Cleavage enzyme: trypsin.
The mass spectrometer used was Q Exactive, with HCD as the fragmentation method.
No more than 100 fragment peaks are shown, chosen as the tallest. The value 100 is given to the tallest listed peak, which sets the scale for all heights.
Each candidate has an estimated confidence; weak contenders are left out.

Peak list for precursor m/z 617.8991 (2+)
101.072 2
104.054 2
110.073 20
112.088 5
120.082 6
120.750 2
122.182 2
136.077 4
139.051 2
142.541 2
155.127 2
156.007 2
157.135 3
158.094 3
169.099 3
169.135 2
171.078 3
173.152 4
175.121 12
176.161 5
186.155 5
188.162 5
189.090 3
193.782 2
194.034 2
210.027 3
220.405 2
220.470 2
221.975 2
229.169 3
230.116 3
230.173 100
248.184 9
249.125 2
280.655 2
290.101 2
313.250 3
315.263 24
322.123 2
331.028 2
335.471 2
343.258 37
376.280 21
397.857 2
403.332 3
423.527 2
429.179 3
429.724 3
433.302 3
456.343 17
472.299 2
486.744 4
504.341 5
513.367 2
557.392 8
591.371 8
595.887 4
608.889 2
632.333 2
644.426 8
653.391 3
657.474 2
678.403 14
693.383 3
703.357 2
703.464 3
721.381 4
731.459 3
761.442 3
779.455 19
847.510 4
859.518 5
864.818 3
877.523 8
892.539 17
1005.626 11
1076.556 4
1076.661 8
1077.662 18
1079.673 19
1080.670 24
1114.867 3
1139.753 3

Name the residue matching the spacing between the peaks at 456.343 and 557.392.
Spacing 101.049 -> threonine (T), residue mass 101.048.

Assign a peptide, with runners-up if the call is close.
[TMT6plex]-LLTSSQK[TMT6plex] (0.99)

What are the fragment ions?
y1 +K[TMT6plex] 376.280
y2 +Q 504.341
y3 +S 591.371
y4 +S 678.403
y5 +T 779.455
y6 +L 892.539
b1 +[TMT6plex]-L 343.258
b2 +L 456.343
b3 +T 557.392
b4 +S 644.426
b5 +S 731.459
b6 +Q 859.518
y5-H2O 761.442
a1 315.263
a5 703.464
precursor-H2O++ 608.889
immonium Q 101.072
intact tag 230.173

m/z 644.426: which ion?
m/z 644.426 = b4; the first 4 residues (LLTS), charge 1+.

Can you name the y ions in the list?
y1, y2, y3, y4, y5 and y6.